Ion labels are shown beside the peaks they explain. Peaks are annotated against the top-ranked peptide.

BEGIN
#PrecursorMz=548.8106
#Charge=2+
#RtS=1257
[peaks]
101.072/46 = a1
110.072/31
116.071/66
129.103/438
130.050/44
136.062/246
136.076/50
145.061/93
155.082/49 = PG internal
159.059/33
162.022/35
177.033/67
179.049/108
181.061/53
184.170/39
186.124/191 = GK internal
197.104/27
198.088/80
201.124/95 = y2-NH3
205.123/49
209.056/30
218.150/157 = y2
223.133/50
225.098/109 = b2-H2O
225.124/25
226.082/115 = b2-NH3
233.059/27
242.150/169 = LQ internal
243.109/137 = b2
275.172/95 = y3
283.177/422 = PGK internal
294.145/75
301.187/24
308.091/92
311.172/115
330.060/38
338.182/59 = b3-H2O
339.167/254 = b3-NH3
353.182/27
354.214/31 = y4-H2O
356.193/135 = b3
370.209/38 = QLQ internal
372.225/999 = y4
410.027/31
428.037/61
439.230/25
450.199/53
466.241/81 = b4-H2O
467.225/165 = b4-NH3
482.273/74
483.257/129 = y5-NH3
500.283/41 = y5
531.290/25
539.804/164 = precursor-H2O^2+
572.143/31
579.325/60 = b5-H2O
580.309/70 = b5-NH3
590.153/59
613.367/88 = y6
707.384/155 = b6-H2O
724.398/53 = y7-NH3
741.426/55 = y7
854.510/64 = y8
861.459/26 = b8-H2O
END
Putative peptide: QNLQLQPGKA (secure)
Mods: none | Molecular formula: C47H81N15O15 | Mass error: +2.7 ppm | Backbone bonds with an ion: 7 of 9 | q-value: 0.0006 | Source protein: Sterol carrier protein 2 (Scp2, P32020) | Residues: 536-545 | Organism: Mus musculus | Order taken from the database: Q1-N2, K9-A10

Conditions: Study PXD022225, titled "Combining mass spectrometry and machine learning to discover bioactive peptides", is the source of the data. Derived from Mus musculus. Heat-stabilized tissue extracted with 0.5% acetic acid or 6 M urea, 10 kDa MWCO filtration, C8 StageTips, no reduction/alkylation; nano-LC C18 160 min gradient on Q Exactive/QE HF, top6 HCD DDA. A protease was not used on the sample before the peptides were measured. Acquired with HCD fragmentation.